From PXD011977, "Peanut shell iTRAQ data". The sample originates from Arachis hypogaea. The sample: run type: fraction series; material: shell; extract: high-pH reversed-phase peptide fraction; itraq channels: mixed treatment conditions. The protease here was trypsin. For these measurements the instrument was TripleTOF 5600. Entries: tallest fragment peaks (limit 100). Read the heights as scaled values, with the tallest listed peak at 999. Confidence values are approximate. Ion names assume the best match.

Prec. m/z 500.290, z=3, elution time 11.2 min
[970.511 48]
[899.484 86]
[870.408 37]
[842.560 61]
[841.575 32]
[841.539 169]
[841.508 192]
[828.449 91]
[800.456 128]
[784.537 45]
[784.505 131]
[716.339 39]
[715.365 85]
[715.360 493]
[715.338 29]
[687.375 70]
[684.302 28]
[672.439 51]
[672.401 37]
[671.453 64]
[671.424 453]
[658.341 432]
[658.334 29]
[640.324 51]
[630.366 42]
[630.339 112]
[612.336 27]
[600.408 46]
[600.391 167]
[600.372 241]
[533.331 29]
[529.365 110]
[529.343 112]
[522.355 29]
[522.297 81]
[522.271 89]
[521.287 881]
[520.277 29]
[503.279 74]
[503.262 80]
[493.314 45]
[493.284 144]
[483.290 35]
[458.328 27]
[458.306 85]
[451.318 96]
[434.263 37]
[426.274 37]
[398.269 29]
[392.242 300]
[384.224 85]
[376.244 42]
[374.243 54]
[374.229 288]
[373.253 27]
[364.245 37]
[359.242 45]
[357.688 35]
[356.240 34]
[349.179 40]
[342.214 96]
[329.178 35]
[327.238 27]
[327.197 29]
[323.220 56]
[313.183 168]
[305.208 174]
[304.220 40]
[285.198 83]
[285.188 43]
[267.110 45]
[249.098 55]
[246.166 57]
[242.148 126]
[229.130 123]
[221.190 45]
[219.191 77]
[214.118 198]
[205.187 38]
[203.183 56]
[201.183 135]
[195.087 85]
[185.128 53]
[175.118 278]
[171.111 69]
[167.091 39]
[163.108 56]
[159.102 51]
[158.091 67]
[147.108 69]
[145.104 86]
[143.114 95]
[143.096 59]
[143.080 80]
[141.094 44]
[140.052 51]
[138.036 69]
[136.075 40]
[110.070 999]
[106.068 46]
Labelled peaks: Imm-H 110.070 | b2 521.287 | y7 671.424 | b3 658.341 | b1 392.242 | y1 175.118 | int(AAA) 214.118 | y9 841.539 | int(GIAA) 313.183 | y6 600.391 | a2 493.284 | y8 784.505 | a5 800.456 | int(GIA) 242.148 | y2-NH3 229.130 | y5 529.343 | a3 630.339 | y3-NH3 342.214 | b5 828.449 | b6 899.484 | b4 715.365 | y4 458.306 | int(HG) 195.087 | int(AA) 143.080 | b2-H2O 503.279 | a4 687.375 | int(GI) 171.111 | y1-NH3 158.091 | int(EH-H2O) 249.098 | int(IA) 185.128 | b3-H2O 640.324 | b7 970.511 | int(EH) 267.110 | y3 359.242 | b4-H2O^2+ 349.179 | int(HG-CO) 167.091 | a1 364.245
Proposed peptide: (itraq8)-SEHGIAAAVIAR - almost certain, 99%
PTMs: an iTRAQ 8-plex tag on the N-terminus
Chemical formula: C58[13C]7H111N20[15N]O19
Monoisotopic mass: 1497.8570 Da
Residues the ladder does not order: I10-A11